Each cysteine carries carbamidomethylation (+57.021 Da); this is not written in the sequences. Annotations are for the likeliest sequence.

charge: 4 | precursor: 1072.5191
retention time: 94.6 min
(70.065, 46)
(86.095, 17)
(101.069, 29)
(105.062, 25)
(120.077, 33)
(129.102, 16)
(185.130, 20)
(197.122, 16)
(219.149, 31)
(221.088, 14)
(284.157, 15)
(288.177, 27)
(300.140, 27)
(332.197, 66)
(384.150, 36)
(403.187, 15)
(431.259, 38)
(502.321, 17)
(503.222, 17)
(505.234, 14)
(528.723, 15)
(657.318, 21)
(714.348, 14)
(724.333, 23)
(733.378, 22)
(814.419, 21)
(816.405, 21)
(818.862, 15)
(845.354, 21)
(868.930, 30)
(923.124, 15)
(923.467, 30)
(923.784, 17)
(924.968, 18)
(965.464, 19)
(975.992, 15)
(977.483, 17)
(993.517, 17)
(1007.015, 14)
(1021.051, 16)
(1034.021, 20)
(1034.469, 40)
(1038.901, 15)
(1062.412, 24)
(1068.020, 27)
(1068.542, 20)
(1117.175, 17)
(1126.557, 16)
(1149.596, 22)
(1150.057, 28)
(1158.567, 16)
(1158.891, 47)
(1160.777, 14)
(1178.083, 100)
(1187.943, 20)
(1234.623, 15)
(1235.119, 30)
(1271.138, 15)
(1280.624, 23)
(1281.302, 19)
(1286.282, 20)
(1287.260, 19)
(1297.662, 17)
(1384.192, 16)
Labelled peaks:
70.065 immonium P
86.095 immonium L/I
129.102 y1-H2O
185.130 b2
332.197 b3
384.150 int. PDGN
431.259 b4
502.321 y4
814.419 b8
816.405 y14-NH3++
923.124 y25+++
923.467 y25+++ isotope
924.968 y16++
1068.020 y19++
1158.567 y31+++
1178.083 y21++
1234.623 y22++
1235.119 y22++ isotope
1286.282 y35+++
1384.192 y25++
Proposed peptides:
#1 ALFVPDGNPPYFDSPMAIGYNATISAPHMHATCLQLLEK, highly likely, 90%
Mods: only the fixed ones
Calculated monoisotopic mass: 4286.0639 Da
Precursor mass error: -3.9 ppm
Intensity explained: 39%
Backbone bonds with an ion: 10 of 38
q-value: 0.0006
From protein: protein-L-isoaspartate(D-aspartate) O-methyltransferase (L484_018948, W9RSM5)
Protein positions: 190-228
Measured neutral mass: 4286.047 Da

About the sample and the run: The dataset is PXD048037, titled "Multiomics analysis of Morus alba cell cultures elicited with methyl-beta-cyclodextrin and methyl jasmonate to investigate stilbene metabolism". The sample derives from Morus alba. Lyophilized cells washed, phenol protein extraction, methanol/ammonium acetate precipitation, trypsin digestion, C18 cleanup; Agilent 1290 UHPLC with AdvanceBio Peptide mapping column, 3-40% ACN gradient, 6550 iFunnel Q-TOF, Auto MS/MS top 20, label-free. Conditions of this sample: material: suspension culture cells; extract: total protein, phenol extraction, tryptic digest. The proteins underwent trypsin digestion. Instrument used: 6550 iFunnel Q-TOF LC/MS. Fragmentation used: CID.